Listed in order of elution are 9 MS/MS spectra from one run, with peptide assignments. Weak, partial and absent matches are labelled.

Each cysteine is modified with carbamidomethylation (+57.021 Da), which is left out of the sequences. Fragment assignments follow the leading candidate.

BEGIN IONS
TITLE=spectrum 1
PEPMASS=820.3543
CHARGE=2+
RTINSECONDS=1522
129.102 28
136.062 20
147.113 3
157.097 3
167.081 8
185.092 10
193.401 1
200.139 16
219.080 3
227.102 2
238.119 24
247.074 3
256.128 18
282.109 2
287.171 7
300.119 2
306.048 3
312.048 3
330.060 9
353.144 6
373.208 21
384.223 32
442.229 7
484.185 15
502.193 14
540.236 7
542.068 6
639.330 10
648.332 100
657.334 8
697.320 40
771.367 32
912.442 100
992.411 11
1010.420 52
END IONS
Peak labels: 129.10 y1-H2O | 147.11 y1 | 157.10 int. PS-CO | 167.08 int. PS-H2O | 185.09 int. PS | 200.14 int. AK | 219.08 a2 | 227.10 int. PE | 238.12 int. PSA-H2O | 247.07 b2 | 256.13 int. PSA | 282.11 int. DPS-H2O | 287.17 int. SAK | 300.12 int. DPS | 373.21 y3 | 384.22 int. PSAK | 442.23 y4-H3PO4 | 484.19 b5-H2O | 502.19 b5 | 648.33 y13-H3PO4(2+) | 697.32 y13(2+) | 771.37 precursor-H3PO4(2+) | 912.44 y9-H3PO4 | 992.41 y9-H2O | 1010.42 y9
Hits:
#1 MDPSAKPSASQS[Phospho]PEK (confidence 0.80)
#2 MDPSAKPSAS[Phospho]QSPEK (confidence 0.05)
#3 something else (confidence 0.15)
Positional isomers that this scan does not fully resolve.
Protein match: Transcription factor SOX-11 (SOX11, P35716)
Observed mass: 1638.694 Da

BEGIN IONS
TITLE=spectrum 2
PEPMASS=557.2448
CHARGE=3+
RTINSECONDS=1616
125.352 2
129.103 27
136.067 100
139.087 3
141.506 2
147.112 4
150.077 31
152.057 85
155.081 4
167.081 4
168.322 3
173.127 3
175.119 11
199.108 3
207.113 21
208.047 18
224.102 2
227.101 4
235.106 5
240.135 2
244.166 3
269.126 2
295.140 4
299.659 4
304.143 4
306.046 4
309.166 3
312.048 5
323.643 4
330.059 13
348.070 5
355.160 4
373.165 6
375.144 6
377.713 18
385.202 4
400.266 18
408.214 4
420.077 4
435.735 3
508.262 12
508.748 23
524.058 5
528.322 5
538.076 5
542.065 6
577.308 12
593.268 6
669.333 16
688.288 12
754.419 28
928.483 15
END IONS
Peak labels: 175.12 y1 | 207.11 a2 | 235.11 b2 | 355.16 int. PEQ | 377.71 y6(2+) | 400.27 y3 | 528.32 y4 | 754.42 y6 | 928.48 y8
Hits:
#1 YADS[Phospho]PGASSPEQPKR (confidence 0.99)
Chemical formula: C67H105N20O28P
Error: -1.1 ppm
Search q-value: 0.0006
Protein match: ETS-related transcription factor Elf-1 (ELF1, P32519)
Observed mass: 1668.713 Da

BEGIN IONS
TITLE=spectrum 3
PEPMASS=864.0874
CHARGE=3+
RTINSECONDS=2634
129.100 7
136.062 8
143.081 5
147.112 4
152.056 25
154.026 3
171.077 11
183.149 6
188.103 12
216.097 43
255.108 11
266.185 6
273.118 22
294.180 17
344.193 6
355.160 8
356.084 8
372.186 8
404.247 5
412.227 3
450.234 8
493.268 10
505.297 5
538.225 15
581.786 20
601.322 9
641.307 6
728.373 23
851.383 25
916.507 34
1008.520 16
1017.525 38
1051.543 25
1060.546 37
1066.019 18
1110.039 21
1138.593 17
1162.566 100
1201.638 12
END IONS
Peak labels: 147.11 y1 | 188.10 a2 | 216.10 b2 | 255.11 b3-H2O | 273.12 b3 | 344.19 a4 | 355.16 b4-NH3 | 372.19 b4 | 404.25 y4 | 412.23 int. PASR | 493.27 y10-H2O(2+) | 505.30 y5 | 601.32 y12(2+) | 916.51 y9 | 1017.53 y21-H3PO4(2+) | 1110.04 y22(2+) | 1201.64 y12
Hits:
#1 NTGVSPASRPS[Phospho]PGTPTSPSNLTSGLK (confidence 0.55)
#2 NTGVSPASRPSPGT[Phospho]PTSPSNLTSGLK (confidence 0.20)
#3 NTGVSPAS[Phospho]RPSPGTPTSPSNLTSGLK (confidence 0.10)
#4 something else (confidence 0.15)
Positional isomers that this scan does not fully resolve.
Protein match: Regulation of nuclear pre-mRNA domain-containing protein 2 (RPRD2, Q5VT52)
Observed mass: 2589.240 Da

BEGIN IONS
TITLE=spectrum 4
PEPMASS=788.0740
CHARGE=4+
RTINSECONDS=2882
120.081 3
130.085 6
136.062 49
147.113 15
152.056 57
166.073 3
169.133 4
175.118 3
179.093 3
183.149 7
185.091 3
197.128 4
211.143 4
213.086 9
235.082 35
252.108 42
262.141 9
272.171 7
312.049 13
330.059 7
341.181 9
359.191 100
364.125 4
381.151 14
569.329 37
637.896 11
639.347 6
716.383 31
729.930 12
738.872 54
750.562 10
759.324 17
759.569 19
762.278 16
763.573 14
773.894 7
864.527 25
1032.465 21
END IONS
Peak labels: 120.08 imm. F | 130.09 y1-NH3 | 147.11 y1 | 169.13 int. PV-CO | 183.15 int. PL-CO | 185.09 int. PD-CO | 197.13 int. PV | 211.14 int. PL | 213.09 int. PD | 235.08 b2-NH3 | 252.11 b2 | 262.14 y2 | 341.18 y3-H2O | 359.19 y3 | 364.13 b3-NH3 | 381.15 b3 | 569.33 y5 | 639.35 y11(2+) | 716.38 y13(2+) | 763.57 precursor-H3PO4(4+) | 773.89 y14(2+) | 864.53 y8 | 1032.47 y19(2+)
Hits:
#1 NHETDGGS[Phospho]AHGDDDDDGPHFEPVVPLPDK (confidence 0.55)
#2 NHET[Phospho]DGGSAHGDDDDDGPHFEPVVPLPDK (confidence 0.35)
Positional isomers that this scan does not fully resolve.
Protein match: E3 SUMO-protein ligase RanBP2 (RANBP2, P49792)
Observed mass: 3148.267 Da

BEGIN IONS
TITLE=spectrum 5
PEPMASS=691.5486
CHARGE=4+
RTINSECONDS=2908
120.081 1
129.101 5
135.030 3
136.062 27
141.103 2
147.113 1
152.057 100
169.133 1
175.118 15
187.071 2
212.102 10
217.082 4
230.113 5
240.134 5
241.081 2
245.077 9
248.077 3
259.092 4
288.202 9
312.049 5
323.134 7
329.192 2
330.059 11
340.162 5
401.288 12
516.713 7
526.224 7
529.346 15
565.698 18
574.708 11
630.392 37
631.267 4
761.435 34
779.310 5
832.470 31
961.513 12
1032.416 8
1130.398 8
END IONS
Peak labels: 175.12 y1 | 187.07 int. AD | 212.10 int. PN | 217.08 int. DE-CO | 230.11 int. TQ | 240.13 b2-H2O | 241.08 int. EE-H2O | 245.08 int. DE | 259.09 int. EE | 288.20 y2 | 340.16 int. PNQ | 401.29 y3 | 526.22 int. PNQAD | 529.35 y4 | 565.70 b9-H2O(2+) | 574.71 b9(2+) | 630.39 y5 | 631.27 b11-H3PO4(2+) | 761.44 y6 | 832.47 y7 | 961.51 y8 | 1130.40 b9-H2O
Hits:
#1 EKDS[Phospho]PHMQDPNQADEEAMTQIIR (confidence 0.90)
Chemical formula: C109H176N33O45PS2
Error: -0.9 ppm
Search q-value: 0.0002
Protein match: Nuclear transcription factor Y subunit alpha (NFYA, P23511)
Observed mass: 2762.165 Da

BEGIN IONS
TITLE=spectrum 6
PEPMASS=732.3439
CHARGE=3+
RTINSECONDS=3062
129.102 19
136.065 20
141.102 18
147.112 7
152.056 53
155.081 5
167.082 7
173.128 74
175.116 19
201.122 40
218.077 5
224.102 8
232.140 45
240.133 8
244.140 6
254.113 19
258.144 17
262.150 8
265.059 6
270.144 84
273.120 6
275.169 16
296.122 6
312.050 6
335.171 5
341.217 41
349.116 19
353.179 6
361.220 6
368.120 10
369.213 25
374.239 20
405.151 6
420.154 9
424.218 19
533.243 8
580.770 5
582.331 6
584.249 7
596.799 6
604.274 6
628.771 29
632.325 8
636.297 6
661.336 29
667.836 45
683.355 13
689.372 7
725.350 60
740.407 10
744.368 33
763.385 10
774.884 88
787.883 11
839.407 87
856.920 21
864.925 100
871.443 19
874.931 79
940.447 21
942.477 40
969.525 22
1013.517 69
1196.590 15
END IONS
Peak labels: 129.10 y1-H2O | 147.11 y1 | 173.13 a2 | 201.12 b2 | 258.14 y2-NH3 | 270.14 b3-H3PO4 | 275.17 y2 | 368.12 b3 | 369.21 b4-H3PO4 | 374.24 y3 | 533.24 int. PGSPGH | 744.37 y14(2+) | 787.88 y15(2+) | 864.93 y17(2+) | 1196.59 y11
Hits:
#1 SIS[Phospho]VPGSPGHAMADTYAVVQK (confidence 0.75)
#2 S[Phospho]ISVPGSPGHAMADTYAVVQK (confidence 0.10)
Positional isomers that this scan does not fully resolve.
Protein match: Tyrosine-protein phosphatase non-receptor type 18 (PTPN18, Q99952)
Observed mass: 2194.010 Da

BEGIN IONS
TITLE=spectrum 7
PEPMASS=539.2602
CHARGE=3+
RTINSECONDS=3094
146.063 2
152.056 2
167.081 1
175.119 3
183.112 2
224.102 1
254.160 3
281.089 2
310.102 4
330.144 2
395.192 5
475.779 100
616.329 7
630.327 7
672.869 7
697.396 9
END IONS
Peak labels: 146.06 a1 | 175.12 y1 | 254.16 int. PR | 281.09 int. IS[Phospho] | 475.78 y9(2+) | 616.33 y12-H3PO4(2+) | 672.87 y13-H3PO4(2+) | 697.40 y7
Hits:
#1 [Acetyl]-MIS[Phospho]PDPRPSPGLAR (confidence 0.90)
Chemical formula: C66H111N20O23PS
Error: -0.1 ppm
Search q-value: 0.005
Protein match: TRAF3-interacting JNK-activating modulator (TRAF3IP3, Q9Y228)
Observed mass: 1614.759 Da

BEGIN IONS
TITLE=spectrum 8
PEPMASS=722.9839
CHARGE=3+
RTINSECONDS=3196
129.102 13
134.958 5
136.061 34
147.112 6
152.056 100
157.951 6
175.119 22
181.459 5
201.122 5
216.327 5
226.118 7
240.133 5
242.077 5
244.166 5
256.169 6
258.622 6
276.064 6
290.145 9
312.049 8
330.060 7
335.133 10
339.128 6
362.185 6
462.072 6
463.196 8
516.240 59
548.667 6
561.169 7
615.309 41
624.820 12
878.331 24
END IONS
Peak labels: 175.12 y1 | 226.12 b2 | 258.62 y4(2+) | 290.15 y2 | 516.24 y4 | 561.17 b6-NH3 | 615.31 y5
Hits:
#1 QPS[Phospho]GAGLCDISEGTVVPEDR (confidence 0.45)
#2 QPSGAGLCDIS[Phospho]EGTVVPEDR (confidence 0.25)
#3 QPSGAGLCDISEGT[Phospho]VVPEDR (confidence 0.15)
Positional isomers that this scan does not fully resolve.
Protein match: Syntaxin-binding protein 5 (STXBP5, Q5T5C0)
Observed mass: 2165.930 Da

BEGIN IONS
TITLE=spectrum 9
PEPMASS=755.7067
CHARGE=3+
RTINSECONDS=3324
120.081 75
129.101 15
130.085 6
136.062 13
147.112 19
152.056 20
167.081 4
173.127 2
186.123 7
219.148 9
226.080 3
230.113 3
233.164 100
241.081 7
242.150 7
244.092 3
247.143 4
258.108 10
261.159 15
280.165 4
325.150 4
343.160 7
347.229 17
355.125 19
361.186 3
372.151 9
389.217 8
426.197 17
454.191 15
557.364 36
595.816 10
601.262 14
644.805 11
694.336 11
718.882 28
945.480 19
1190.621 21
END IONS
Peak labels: 120.08 imm. F | 129.10 y1-H2O | 130.09 y1-NH3 | 147.11 y1 | 219.15 int. VF-CO | 226.08 int. EN-H2O | 230.11 int. QE-CO | 233.16 a2 | 242.15 int. IQ | 244.09 int. EN | 247.14 int. VF | 258.11 int. QE | 261.16 b2 | 325.15 int. ENV-H2O | 343.16 int. ENV | 347.23 y3 | 361.19 int. NVF | 372.15 int. QEN | 389.22 b3 | 557.36 y5 | 595.82 y12-H3PO4(2+) | 644.81 y12(2+) | 694.34 y13(2+) | 718.88 y14-H3PO4(2+) | 1190.62 y12-H3PO4
Hits:
#1 FIQENVFVAANHNGS[Phospho]PLSIK (confidence 0.90)
Chemical formula: C99H154N27O32P
Error: -0.4 ppm
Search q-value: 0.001
Protein match: Uridine 5'-monophosphate synthase (UMPS, P11172)
Observed mass: 2264.098 Da

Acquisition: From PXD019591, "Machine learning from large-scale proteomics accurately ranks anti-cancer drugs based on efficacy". Sample organism: Homo sapiens. Experimental condition: material: cancer cell line. Enzyme: trypsin. The instrument was Q Exactive Plus.